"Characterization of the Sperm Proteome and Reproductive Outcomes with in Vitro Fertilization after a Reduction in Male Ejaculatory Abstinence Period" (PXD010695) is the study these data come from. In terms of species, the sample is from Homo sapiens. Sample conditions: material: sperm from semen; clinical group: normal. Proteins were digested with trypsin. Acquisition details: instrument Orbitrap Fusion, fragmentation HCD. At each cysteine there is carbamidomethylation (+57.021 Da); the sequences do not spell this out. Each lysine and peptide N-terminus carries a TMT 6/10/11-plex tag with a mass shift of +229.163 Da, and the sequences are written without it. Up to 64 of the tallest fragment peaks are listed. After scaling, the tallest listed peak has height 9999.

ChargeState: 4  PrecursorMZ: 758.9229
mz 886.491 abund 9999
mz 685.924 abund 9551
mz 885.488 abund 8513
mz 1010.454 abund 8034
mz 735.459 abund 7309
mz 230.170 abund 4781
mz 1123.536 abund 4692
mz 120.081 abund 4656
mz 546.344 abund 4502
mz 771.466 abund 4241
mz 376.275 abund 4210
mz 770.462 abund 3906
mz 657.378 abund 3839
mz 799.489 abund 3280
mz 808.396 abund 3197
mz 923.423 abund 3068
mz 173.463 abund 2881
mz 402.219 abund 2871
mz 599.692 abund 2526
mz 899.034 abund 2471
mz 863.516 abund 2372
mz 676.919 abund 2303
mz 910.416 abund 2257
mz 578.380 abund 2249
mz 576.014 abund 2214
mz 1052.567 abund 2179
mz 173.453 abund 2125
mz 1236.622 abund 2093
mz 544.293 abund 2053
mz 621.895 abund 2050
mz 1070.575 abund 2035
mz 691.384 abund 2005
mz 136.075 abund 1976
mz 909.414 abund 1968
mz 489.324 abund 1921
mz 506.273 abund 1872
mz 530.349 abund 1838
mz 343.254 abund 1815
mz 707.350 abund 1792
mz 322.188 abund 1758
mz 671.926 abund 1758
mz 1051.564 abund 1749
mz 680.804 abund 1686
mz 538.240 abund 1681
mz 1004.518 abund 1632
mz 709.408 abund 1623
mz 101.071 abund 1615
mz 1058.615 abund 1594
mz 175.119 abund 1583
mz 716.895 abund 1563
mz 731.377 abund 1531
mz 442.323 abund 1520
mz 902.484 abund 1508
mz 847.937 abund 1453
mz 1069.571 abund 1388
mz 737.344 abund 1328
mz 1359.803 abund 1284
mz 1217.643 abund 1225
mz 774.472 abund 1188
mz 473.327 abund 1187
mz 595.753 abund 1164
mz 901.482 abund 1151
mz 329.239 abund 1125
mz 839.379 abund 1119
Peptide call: KILDINSQVQQALLSDTSNPAYR (confidence 99%)
Modified residues: only the fixed ones
Chemical formula: C127[13C]8H224N34[15N]2O42
Calculated mass: 3031.6708 Da
Share of listed intensity explained: 38%
Backbone bonds with an ion: 14 of 22
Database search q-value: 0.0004
Taxon: Homo sapiens
Measured neutral mass: 3031.662 Da
Stretches of unproven order: K1-N6, S18-N19, P20-Y22
Annotated peaks:
175.119,y1
506.273,y4
707.350,y6
808.396,y7
923.423,y8
1010.454,y9
1123.536,y10
1236.622,y11
578.380,b6(2+)
621.895,b7(2+)
685.924,b8(2+)
735.459,b9(2+)
799.489,b10(2+)
863.516,b11(2+)
899.034,b12(2+)
676.919,b8-H2O(2+)
101.071,immonium Q
136.075,immonium Y
230.170,intact tag